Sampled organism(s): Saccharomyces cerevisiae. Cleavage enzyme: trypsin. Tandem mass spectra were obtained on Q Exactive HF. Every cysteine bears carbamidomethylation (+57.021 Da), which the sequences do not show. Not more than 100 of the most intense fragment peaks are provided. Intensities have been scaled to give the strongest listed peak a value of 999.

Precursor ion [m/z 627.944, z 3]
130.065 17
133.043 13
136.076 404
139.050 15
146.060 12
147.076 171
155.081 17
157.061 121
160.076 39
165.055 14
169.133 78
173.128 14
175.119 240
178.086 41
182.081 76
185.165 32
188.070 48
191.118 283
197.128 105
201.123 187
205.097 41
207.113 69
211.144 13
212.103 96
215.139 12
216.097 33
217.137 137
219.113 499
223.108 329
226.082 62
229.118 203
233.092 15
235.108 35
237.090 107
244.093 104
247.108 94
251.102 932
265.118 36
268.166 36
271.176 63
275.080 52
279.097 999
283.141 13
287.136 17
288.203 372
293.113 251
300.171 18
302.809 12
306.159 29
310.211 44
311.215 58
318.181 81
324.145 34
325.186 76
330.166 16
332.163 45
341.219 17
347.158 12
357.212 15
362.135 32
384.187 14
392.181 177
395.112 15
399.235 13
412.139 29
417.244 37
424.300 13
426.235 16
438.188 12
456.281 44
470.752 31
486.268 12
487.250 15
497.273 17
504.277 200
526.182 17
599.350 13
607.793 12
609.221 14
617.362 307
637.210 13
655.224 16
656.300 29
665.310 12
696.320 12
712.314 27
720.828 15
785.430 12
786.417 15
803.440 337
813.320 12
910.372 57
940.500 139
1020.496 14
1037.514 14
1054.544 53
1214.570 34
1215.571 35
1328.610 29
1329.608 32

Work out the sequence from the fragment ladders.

The precursor appears at m/z 627.944 with charge 3+; its neutral mass is 1880.810 Da.

y series, C-terminal residue first, counted from water plus a proton (19.018):
y1 175.119: +156.101 = R
y2 288.203: +113.084 = L/I
y3 417.244: +129.041 = E
y4 504.277: +87.033 = S
y5 617.362: +113.085 = L/I
y6 803.440: +186.078 = W
y7 940.500: +137.060 = H
y8 1054.544: +114.044 = N
y9 1214.570: +160.026 = C(+57.02)
y10 1328.610: +114.040 = N
Last y ion to MH+: 553.21 = a gap (residues unknown)

Combined: <553.21>NCNHWLSELR. These steps give only the mass of each gap. Each L may be isoleucine.

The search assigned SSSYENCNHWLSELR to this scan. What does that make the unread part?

SSSYE accounts for the 553.21 gap (calc. 553.202).
The peptide's calculated mass is 1880.811 Da.

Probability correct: 0.99
Peak annotations:
ion	m/z
Imm-C(cam)	133.043
Imm-Y	136.076
a2	147.076
b2-18	157.061
y1	175.119
b3-18	244.093
y2-17	271.176
y2	288.203
int. LSE	330.166
y3-18	399.235
int. CNH	412.139
y3	417.244
int. NHW	438.188
y7^2	470.752
y4-18	486.268
y4-17	487.250
y4	504.277
int. NCNH	526.182
y5-18	599.350
y9^2	607.793
y5	617.362
y10-17^2	656.300
y6-18	785.430
y6-17	786.417
y6	803.440
y7	940.500
y8-17	1037.514
y8	1054.544
y9	1214.570
y9 isotope	1215.571
y10	1328.610
y10 isotope	1329.608